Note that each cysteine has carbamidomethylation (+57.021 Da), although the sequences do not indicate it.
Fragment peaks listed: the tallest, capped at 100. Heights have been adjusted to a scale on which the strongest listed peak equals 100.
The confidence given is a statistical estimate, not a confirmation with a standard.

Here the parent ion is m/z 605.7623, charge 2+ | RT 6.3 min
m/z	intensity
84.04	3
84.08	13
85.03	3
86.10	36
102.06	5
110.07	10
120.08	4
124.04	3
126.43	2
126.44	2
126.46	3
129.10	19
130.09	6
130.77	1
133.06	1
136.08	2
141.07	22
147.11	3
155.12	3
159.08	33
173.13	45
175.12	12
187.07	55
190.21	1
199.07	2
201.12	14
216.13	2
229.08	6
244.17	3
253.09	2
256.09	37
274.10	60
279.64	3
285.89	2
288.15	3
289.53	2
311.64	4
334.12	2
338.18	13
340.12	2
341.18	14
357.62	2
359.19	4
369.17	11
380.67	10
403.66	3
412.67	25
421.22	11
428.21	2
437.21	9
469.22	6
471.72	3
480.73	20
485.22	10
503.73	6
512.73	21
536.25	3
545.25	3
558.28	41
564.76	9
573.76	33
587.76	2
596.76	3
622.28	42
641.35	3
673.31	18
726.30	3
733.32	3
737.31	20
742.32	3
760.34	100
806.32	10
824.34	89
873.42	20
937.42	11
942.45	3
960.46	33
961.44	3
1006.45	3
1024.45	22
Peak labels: 84.04 [imm(E-H2O)], 86.10 [imm(L/I)], 102.06 [imm(E)], 110.07 [imm(H)], 136.08 [imm(Y)], 159.08 [a2], 173.13 [int(SI-CO)], 175.12 [y1], 187.07 [b2], 201.12 [int(SI)], 253.09 [int(DH)], 256.09 [b3-H2O], 274.10 [b3], 288.15 [int(SIS)], 338.18 [y2], 369.17 [b4-H2O], 380.67 [y6-CH4SO^2+], 403.66 [y6-H2O^2+], 412.67 [y6^2+], 421.22 [y3-CH4SO], 437.21 [y7-CH4SO^2+], 469.22 [y7^2+], 480.73 [y8-CH4SO^2+], 485.22 [y3], 503.73 [y8-H2O^2+], 512.73 [y8^2+], 558.28 [y4-CH4SO], 573.76 [p-CH4SO^2+], 596.76 [p-H2O^2+], 622.28 [y4], 673.31 [y5-CH4SO], 726.30 [b7], 737.31 [y5], 760.34 [y6-CH4SO], 806.32 [y6-H2O], 824.34 [y6], 873.42 [y7-CH4SO], 937.42 [y7], 960.46 [y8-CH4SO], 1024.45 [y8]
Candidate: GESISDHM(+15.99)YR (99%)
Modifications: oxidation on M8; Chemical formula: C49H75N15O19S; Cleavages seen: 8 of 9; From protein: 5'-deoxynucleotidase (SMACR_01136, A0A8S8ZU13); Organism: Sordaria macrospora

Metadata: Sample species: Sordaria macrospora. Experimental condition: strain: R19027 (wild type); genotype: wild type; genome: PRJNA391581; material: mycelium; time: 7 days; medium: BMM liquid medium; method: trypsin digestion, pH 8. Proteolytic enzyme: trypsin.